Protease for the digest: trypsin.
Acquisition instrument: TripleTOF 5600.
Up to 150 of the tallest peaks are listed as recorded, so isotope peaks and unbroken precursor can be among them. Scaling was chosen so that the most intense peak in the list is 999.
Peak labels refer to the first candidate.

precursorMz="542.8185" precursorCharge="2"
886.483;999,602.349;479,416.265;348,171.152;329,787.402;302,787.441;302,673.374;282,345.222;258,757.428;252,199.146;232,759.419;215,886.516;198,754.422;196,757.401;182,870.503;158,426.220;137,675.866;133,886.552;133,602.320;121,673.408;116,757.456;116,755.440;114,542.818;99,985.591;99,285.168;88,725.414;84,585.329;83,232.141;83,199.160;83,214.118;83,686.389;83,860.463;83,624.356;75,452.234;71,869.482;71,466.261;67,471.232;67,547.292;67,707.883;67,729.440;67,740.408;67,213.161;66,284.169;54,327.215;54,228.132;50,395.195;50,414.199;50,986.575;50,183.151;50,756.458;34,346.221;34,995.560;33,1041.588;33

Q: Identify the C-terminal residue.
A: R, arginine.

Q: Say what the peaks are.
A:
* 232.14 = y2+ +GR
* 345.22 = y3+ +L
* 416.27 = y4+ +A
* 602.35 = y5+ +W
* 673.37 = y6+ +A
* 787.40 = y7+ +N
* 886.48 = y8+ +V
* 985.59 = y9+ +V
* 199.15 = b2+ +VV
* 740.41 = b7+
* 327.22 = y3-H2O+
* 585.33 = y5-NH3+
* 869.48 = y8-NH3+
* 466.26 = b5-NH3+
* 171.15 = a2+
* 542.82 = precursor++
* 214.12 = internal-VN
* 471.23 = internal-VNAW
* 346.22 = y3+ isotope

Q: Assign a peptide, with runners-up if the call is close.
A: VVVNAWALGR 0.99

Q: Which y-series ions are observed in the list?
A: y2, y3, y4, y5, y6, y7, y8 and y9.

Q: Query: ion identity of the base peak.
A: m/z 886.483 is labelled y8+, which refers to the last 8 residues (VNAWALGR), charge 1+.

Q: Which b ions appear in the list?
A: b2 and b7.

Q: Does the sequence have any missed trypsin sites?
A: None were missed.